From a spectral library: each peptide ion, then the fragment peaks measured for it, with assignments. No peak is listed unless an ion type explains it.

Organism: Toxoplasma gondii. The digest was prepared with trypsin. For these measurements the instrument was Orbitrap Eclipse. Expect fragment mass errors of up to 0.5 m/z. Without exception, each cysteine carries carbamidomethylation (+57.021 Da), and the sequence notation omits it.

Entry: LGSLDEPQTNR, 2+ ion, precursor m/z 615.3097
171.2=29 "b2"
175.1=19 "y1"
240.1=20 "b3-H2O"
258.1=34 "b3"
308.2=10 "y5(2+)"
343.3=9 "a4"
390.2=14 "y3"
486.3=12 "b5"
597.4=14 "b6-H2O or y5-H2O"
606.5=11 "prec-H2O(2+)"
726.4=12 "y6-H2O"
744.4=58 "y6"
745.4=25 "y6+i"
842.5=9 "y7-NH3"
859.5=100 "y7"
860.5=33 "y7+i"
972.6=21 "y8"
973.6=12 "y8+i"
1059.6=27 "y9"
1116.7=30 "y10"
1117.6=19 "y10+i"
P(correct): 99%

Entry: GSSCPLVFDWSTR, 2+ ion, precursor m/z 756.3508
120.1=19 "immonium F"
175.1=12 "y1"
214.1=9 "b3-H2O"
363.3=11 "y3"
374.1=12 "b4-H2O"
549.3=26 "y4"
664.3=10 "y5"
811.5=60 "y6"
812.4=23 "y6+i"
910.5=35 "y7"
911.6=16 "y7+i"
1023.6=15 "y8"
1120.7=100 "y9"
1121.7=70 "y9+i"
P(correct): 99%

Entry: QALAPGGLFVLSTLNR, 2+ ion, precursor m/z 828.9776
175.2=13 "y1"
200.1=18 "b2"
271.2=9 "y2-H2O"
296.2=14 "b3-NH3"
313.2=27 "b3"
366.2=13 "b4-H2O"
384.3=14 "b4"
463.3=9 "b5-H2O"
503.4=11 "y4"
637.5=15 "y12(2+)"
673.0=14 "y13(2+)"
703.6=13 "y6"
802.6=14 "y7"
820.1=16 "prec-H2O(2+)"
949.7=19 "y8"
950.6=9 "y8+i"
1119.7=9 "y10"
1273.9=100 "y12"
1274.9=51 "y12+i"
P(correct): 99%

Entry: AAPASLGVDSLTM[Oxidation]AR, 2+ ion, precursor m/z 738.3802
175.2=20 "y1"
240.1=21 "b3"
550.3=13 "b7-H2O"
667.6=100 "y13(2+) or b8"
694.4=43 "y6"
809.4=31 "y7"
965.6=65 "y9"
966.6=31 "y9+i"
1078.5=33 "y10"
1079.6=13 "y10+i"
1165.7=23 "y11"
1166.6=15 "y11+i"
P(correct): 99%

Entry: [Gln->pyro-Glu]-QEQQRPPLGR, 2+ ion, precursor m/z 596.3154
86.1=27 "immonium L/I"
175.1=26 "y1"
215.1=24 "y2-NH3"
224.2=13 "b2-NH3"
241.1=15 "b2"
341.3=17 "a3"
369.1=42 "b3"
370.3=13 "b3+i"
442.5=15 "y4"
476.4=32 "y8(2+)"
479.2=14 "b4-H2O"
539.4=100 "y5"
540.4=31 "y5+i"
587.6=70 "prec-H2O(2+)"
653.4=39 "b5"
678.4=19 "y6-NH3"
960.6=23 "b8"
P(correct): 99%

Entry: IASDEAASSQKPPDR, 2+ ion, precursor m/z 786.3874
175.1=23 "y1"
185.2=15 "b2"
244.2=52 "a3"
387.2=22 "y3 or b4"
484.3=100 "y4"
485.4=21 "y4+i"
559.4=41 "a6"
612.4=25 "y5"
658.4=21 "b7"
730.1=25 "y14(2+)"
914.6=32 "y8"
915.6=17 "y8+i"
985.6=26 "y9"
1056.7=15 "y10"
P(correct): 99%